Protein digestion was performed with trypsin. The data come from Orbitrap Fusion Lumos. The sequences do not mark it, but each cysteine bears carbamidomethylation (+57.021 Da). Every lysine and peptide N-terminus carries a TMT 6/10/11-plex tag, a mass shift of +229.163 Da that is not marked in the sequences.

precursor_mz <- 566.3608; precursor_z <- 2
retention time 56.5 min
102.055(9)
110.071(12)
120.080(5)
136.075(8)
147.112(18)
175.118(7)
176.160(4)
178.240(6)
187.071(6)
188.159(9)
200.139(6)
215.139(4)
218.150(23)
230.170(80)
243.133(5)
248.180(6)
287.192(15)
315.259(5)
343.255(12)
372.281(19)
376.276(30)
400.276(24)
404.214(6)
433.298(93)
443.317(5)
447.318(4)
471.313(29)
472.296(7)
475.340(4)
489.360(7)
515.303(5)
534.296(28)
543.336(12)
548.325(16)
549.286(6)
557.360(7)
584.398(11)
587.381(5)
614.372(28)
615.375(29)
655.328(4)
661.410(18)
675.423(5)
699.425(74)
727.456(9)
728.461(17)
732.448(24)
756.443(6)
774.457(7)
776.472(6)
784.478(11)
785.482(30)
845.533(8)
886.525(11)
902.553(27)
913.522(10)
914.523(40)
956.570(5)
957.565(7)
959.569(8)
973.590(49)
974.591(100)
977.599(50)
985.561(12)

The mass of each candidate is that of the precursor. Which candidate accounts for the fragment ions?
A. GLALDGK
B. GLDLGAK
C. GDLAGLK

A = GLALDGK. The b and y ions that match come to 12 for A, 8 for B and 6 for C.

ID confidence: 98%
Matched peaks:
376.276 y1
433.298 y2
548.325 y3
661.410 y4
732.448 y5
845.533 y6
287.192 b1
400.276 b2
471.313 b3
584.398 b4
699.425 b5
756.443 b6
372.281 a2
443.317 a3
557.360 precursor-H2O++
230.170 intact tag